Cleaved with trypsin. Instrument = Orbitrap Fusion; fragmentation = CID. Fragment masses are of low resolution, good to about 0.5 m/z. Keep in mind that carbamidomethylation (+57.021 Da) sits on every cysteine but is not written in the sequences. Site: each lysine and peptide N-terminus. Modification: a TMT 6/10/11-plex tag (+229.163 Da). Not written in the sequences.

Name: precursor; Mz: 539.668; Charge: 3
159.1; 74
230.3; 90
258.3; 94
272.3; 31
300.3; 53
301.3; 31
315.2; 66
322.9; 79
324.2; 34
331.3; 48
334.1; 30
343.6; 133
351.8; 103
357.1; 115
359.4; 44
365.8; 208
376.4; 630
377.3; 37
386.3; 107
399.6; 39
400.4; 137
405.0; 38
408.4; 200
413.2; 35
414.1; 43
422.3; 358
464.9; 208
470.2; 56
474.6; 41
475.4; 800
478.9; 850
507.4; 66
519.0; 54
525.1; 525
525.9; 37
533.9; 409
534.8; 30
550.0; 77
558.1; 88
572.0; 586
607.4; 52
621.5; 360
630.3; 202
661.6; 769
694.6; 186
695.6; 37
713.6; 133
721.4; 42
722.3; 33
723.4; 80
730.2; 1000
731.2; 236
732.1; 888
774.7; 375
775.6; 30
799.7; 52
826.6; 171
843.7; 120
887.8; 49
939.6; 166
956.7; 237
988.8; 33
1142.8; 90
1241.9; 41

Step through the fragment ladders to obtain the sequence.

Precursor m/z = 539.668, charge = 3+, neutral mass = 1615.982 Da.

y series read C-terminus first; origin at water plus a proton (19.018):
y1 376.4: +357.4 = K(+229.16)
y2 475.4: +99.0 = V
y3 661.6: +186.2 = W
y4 774.7: +113.1 = L/I
y5 887.8: +113.1 = L/I
y6 988.8: +101.0 = T
End of the y ladder to MH+: 628.2 = a stretch of undetermined residues

b series from the N-terminal end, starting value H+ (1.007):
b ion 843.7: +842.7 = a stretch of undetermined residues
b ion 956.7: +113.0 = L/I
b ion 1142.8: +186.1 = W
b ion 1241.9: +99.1 = V
MH+ minus water minus the last b ion: 357.1 = K(+229.16)

These steps get as far as <gap 628.2>TLLWVK, leaving the gaps open. L is written for L/I.

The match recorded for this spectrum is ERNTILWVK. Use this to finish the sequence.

628.2 Da is (+229.16)-ERN, whose residues add up to 628.350.
Peptide mass: 1615.982 Da (calculated).

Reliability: 99%
Fragment annotation:
  376.4 y1+
  475.4 y2+
  661.6 y3+
  774.7 y4+
  887.8 y5+
  988.8 y6+
  630.3 y8++
  258.3 b2++
  315.2 b3++
  365.8 b4++
  843.7 b5+
  422.3 b5++
  956.7 b6+
  478.9 b6++
  1142.8 b7+
  572.0 b7++
  1241.9 b8+
  621.5 b8++
  357.1 b4-H2O++
  826.6 b5-NH3+
  939.6 b6-NH3+
  533.9 precursor-H2O+++
  159.1 immonium W
  377.3 y1+ M+1
  775.6 y4+ M+1